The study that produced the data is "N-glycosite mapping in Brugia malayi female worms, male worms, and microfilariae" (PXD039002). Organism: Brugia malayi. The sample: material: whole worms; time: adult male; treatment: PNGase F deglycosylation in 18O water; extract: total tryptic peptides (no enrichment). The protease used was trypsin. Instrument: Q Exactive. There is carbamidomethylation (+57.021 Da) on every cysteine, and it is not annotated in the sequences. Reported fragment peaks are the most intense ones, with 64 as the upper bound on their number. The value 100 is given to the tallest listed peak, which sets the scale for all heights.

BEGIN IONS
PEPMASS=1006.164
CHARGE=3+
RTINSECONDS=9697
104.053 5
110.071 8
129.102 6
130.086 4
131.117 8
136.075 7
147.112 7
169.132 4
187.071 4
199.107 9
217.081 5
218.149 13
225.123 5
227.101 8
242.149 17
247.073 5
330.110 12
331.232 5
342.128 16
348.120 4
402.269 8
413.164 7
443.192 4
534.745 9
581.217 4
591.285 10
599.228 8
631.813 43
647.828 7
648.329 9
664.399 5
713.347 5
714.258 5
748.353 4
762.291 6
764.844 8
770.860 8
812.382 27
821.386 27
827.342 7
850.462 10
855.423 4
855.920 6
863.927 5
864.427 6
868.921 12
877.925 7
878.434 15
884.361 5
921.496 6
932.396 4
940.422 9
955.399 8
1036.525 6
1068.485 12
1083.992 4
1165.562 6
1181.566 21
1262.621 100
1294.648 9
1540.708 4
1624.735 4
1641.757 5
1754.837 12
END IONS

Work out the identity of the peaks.
147.112 is y1, 218.149 is y2, 331.232 is y3, 402.269 is y4, 664.399 is y6, 850.462 is y8, 921.496 is y9, 1036.525 is y10, 1165.562 is y11, 1262.621 is y12, 631.813 is y12++, 242.149 is b2, 884.361 is b9, 955.399 is b10, 1068.485 is b11, 534.745 is b11++, 1181.566 is b12, 591.285 is b12++, 1294.648 is b13, 647.828 is b13++, 713.347 is b14++, 1540.708 is b15, 770.860 is b15++, 1641.757 is b16, 821.386 is b16++, 1754.837 is b17, 877.925 is b17++, 129.102 is y1-H2O, 130.086 is y1-NH3, 225.123 is b2-NH3, 1624.735 is b16-NH3, 812.382 is b16-H2O++, 868.921 is b17-H2O++, 187.071 is internal DA, 199.107 is internal PE-CO, 217.081 is internal DT, 227.101 is internal PE, 247.073 is internal MD, 330.110 is internal MDT-H2O, 342.128 is internal PED, 348.120 is internal MDT, 413.164 is internal PEDA, 599.228 is internal PEDAGE, 104.053 is Imm-M, 110.071 is Imm-H, 136.075 is Imm-Y, 648.329 is b13++ isotope, 878.434 is b17++ isotope

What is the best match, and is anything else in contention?
IQSCGGGSHAIIIMDTLPEDAGEYVAIAK
Probability correct: 99%

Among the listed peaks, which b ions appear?
b2, b9, b10, b11, b12, b13, b14, b15, b16 and b17.

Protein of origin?
Immunoglobulin I-set domain containing protein (Bm2092, A0A4E9FFJ6), residues 5842 to 5870 (shared; other genes: 1).

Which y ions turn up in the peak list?
y1, y2, y3, y4, y6, y8, y9, y10, y11 and y12.

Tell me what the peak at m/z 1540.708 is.
The peak at m/z 1540.708 is the ion b15, which here means the first 15 residues (IQSCGGGSHAIIIMD), charge 1+.